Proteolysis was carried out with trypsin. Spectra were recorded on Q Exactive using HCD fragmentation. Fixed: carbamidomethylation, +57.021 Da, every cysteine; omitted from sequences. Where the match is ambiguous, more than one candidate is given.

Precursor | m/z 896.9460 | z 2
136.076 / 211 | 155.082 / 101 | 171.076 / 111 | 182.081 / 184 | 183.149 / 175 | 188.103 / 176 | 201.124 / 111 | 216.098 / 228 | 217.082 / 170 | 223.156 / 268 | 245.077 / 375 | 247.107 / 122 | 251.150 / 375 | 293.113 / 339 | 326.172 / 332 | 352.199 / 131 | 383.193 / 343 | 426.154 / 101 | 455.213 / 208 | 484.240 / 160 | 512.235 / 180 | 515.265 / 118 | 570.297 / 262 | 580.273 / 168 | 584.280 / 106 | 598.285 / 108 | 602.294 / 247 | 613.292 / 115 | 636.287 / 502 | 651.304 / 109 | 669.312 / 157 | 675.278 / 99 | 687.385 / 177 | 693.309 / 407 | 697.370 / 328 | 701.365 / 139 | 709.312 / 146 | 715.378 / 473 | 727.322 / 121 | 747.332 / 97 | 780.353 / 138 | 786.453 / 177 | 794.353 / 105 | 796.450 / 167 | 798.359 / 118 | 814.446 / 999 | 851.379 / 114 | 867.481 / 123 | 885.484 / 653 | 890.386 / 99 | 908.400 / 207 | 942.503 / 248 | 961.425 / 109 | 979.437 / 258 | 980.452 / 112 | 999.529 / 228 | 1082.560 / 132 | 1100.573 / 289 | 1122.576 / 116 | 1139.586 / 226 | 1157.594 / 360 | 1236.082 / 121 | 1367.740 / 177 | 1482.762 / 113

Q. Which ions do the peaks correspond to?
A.
  182.08 y1 +Y
  426.15 y3 +DE
  636.29 y5 +PL
  693.31 y6 +G
  794.35 y7 +T
  851.38 y8 +G
  908.40 y9 +G
  979.44 y10 +A
  251.15 b2 +HI
  352.20 b3 +T
  515.27 b4 +Y
  602.29 b5 +S
  715.38 b6 +L
  814.45 b7 +V
  885.48 b8 +A
  942.50 b9 +G
  999.53 b10 +G
  1100.57 b11 +T
  1157.59 b12 +G
  1367.74 b14 +PL
  1482.76 b15 +D
  293.11 y2-H2O
  890.39 y9-H2O
  961.43 y10-H2O
  584.28 b5-H2O
  697.37 b6-H2O
  1082.56 b11-H2O
  1139.59 b12-H2O
  570.30 b12-H2O²⁺
  223.16 a2
  687.39 a6
  786.45 a7
  155.08 internal GP
  201.12 internal SL
  216.10 internal GGT
  217.08 internal DE-CO
  245.08 internal DE
  326.17 internal PLD
  383.19 internal GPLD
  455.21 internal PLDE
  136.08 imm(Y)

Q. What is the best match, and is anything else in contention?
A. HITYSLVAGGTGPLDEY (confident)